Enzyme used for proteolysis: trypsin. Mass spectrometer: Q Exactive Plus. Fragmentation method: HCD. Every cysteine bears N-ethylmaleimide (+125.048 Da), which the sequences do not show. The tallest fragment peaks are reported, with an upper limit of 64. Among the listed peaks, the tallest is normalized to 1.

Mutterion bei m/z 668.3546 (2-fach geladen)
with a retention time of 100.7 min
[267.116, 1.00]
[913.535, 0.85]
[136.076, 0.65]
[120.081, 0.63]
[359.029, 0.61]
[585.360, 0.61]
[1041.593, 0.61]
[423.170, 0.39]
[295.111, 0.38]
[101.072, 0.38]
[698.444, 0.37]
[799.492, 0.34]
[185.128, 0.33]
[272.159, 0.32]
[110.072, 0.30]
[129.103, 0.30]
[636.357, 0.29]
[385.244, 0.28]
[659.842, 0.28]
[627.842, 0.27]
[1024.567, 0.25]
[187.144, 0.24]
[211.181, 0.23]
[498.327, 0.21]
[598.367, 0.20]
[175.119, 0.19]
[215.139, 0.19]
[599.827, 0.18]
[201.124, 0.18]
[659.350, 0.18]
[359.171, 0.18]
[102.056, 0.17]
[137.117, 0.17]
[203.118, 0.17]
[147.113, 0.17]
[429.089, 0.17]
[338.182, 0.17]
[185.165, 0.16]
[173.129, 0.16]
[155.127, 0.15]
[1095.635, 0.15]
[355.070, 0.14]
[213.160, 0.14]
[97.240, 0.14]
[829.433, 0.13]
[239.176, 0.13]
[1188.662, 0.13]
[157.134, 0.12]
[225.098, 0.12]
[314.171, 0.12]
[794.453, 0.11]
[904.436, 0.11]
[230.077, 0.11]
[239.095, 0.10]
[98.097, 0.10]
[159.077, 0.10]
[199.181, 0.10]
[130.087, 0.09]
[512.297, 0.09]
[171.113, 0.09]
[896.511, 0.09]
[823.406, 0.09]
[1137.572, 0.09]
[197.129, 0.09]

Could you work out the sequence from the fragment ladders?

Since the precursor at m/z 668.3546 has charge 2+, its neutral mass is 1334.695 Da.

y series, read from the C-terminus, beginning at water plus a proton (19.018):
y1 185.128: +166.110 = R(+10.01)
y2 272.159: +87.031 = S
y3 385.244: +113.085 = L/I
y4 498.327: +113.083 = L/I
y5 585.360: +87.033 = S
y6 698.444: +113.084 = L/I
y7 799.492: +101.048 = T
y8 913.535: +114.043 = N
y9 1041.593: +128.058 = Q
y10 1188.662: +147.069 = F
From the last y ion to the intact peptide (MH+): 147.04 = M(+15.99)

b series from the N-terminal end, starting value H+ (1.007):
b2 295.111: +294.104 = a gap that could be F + M(+15.99), or M + Y
b3 423.170: +128.059 = Q

M(ox)FQNTLSLLSR(+10) matches; calculated mass 1334.689 Da. The ladders do not distinguish L from I.

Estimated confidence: secure, 99%
Assigned peaks:
* 101.072 = Imm-Q
* 120.081 = Imm-F
* 173.129 = internal LS-CO
* 185.128 = y1+
* 187.144 = internal TL-CO
* 197.129 = internal TL-H2O
* 201.124 = internal LS
* 215.139 = internal TL
* 267.116 = a2+
* 272.159 = y2+
* 295.111 = b2+
* 359.171 = b3-CH4SO+
* 385.244 = y3+
* 423.170 = b3+
* 498.327 = y4+
* 512.297 = y9-H2O++
* 585.360 = y5+
* 636.357 = prec-CH4SO++
* 659.350 = prec-H2O++
* 659.842 = prec-NH3++
* 698.444 = y6+
* 799.492 = y7+
* 896.511 = y8-NH3+
* 913.535 = y8+
* 1024.567 = y9-NH3+
* 1041.593 = y9+
* 1188.662 = y10+